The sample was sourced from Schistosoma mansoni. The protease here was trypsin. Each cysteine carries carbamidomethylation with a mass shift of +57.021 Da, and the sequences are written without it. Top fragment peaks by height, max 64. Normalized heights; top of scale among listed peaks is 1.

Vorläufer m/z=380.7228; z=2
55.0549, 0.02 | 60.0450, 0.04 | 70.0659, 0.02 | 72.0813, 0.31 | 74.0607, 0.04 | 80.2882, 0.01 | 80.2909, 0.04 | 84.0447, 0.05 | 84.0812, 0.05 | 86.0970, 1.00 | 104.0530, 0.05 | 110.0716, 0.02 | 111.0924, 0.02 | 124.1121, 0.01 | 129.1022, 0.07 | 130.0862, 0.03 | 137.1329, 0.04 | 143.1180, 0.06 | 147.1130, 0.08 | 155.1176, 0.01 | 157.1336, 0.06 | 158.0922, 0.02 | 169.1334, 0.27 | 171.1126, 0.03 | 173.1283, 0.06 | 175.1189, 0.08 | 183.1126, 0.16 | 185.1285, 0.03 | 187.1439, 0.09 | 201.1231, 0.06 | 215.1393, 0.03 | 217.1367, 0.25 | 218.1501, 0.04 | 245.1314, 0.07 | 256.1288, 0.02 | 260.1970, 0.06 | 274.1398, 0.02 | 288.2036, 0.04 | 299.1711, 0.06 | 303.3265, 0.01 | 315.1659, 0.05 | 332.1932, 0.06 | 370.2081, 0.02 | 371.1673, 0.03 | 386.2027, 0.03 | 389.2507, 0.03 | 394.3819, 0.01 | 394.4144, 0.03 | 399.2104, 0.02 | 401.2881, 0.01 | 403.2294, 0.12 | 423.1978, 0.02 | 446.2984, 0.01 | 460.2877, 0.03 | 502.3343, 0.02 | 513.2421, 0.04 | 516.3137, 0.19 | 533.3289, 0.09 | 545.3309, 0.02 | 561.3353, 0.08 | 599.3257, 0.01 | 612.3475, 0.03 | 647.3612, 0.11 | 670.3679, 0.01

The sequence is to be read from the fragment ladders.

The 2+ precursor at m/z 380.7228 corresponds to a neutral mass of 759.431 Da.

y series, read from the C-terminus, starting from water plus a proton (19.018):
y1 147.1130: +128.0952 = K
y2 218.1501: +71.0371 = A
y3 332.1932: +114.0431 = N
y4 403.2294: +71.0362 = A
y5 516.3137: +113.0843 = L/I
y6 647.3612: +131.0475 = M
Delta (MH+ - last y): 113.08 = L/I

Answer: the peptide is IMIANAK, with calculated mass 759.431 Da. The steps do not tell L from I, so the letters chosen there are not shown by the ladders.

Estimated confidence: almost certain
Explained peaks:
86.10,immonium L/I
217.14,a(2)
516.31,y(5)
403.23,y(4)
647.36,y(6)
147.11,y(1)
245.13,b(2)
129.10,y(1)-H2O
332.19,y(3)
299.17,internal IAN
157.13,internal IA-CO
201.12,y(2)-NH3
315.17,y(3)-NH3
84.08,immonium K-NH3
104.05,immonium M
218.15,y(2)
130.09,y(1)-NH3
185.13,internal IA
386.20,y(4)-NH3
370.21,internal IANA